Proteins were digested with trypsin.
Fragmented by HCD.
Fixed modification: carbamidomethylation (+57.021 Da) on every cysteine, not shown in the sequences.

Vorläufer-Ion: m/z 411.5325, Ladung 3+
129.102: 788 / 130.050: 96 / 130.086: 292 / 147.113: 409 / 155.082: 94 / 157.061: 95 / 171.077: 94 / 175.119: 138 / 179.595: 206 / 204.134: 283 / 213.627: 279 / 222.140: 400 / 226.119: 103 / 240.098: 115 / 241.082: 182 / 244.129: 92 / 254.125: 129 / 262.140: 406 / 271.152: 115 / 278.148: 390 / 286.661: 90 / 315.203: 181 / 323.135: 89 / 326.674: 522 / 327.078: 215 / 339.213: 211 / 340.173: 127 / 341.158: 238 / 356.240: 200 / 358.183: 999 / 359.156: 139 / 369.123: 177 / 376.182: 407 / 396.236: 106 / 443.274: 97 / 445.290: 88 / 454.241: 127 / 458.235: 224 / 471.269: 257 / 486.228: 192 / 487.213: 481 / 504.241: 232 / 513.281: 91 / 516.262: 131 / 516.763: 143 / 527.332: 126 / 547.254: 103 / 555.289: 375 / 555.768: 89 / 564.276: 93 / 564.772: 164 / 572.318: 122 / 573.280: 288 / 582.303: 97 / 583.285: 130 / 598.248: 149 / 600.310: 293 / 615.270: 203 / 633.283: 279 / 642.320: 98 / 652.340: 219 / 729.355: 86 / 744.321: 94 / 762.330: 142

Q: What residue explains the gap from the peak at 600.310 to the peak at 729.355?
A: A gap of 129.045 fits glutamate (E), residue mass 129.043.

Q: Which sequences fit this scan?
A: SNRIEEQNDK
Chance of being right: 99%
Other possibilities: none in contention

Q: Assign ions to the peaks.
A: y(1) = 147.11, y(2) = 262.14, y(3) = 376.18, y(4) = 504.24, y(5) = 633.28, y(6) = 762.33, y(8)^2+ = 516.26, y(9)^2+ = 573.28, b(3) = 358.18, b(3)^2+ = 179.60, b(4) = 471.27, b(5) = 600.31, b(6) = 729.36, b(8)^2+ = 486.23, y(1)-H2O = 129.10, y(1)-NH3 = 130.09, y(2)-H2O = 244.13, y(3)-NH3 = 359.16, y(4)-NH3 = 487.21, y(5)-H2O = 615.27, y(6)-H2O = 744.32, y(9)-H2O^2+ = 564.28, y(9)-NH3^2+ = 564.77, b(3)-H2O = 340.17, b(3)-NH3 = 341.16, b(4)-NH3 = 454.24, b(5)-H2O = 582.30, b(5)-NH3 = 583.29, a(4) = 443.27, a(5) = 572.32, internal NR = 271.15, internal NRIE = 513.28, y(8)^2+ M+1 = 516.76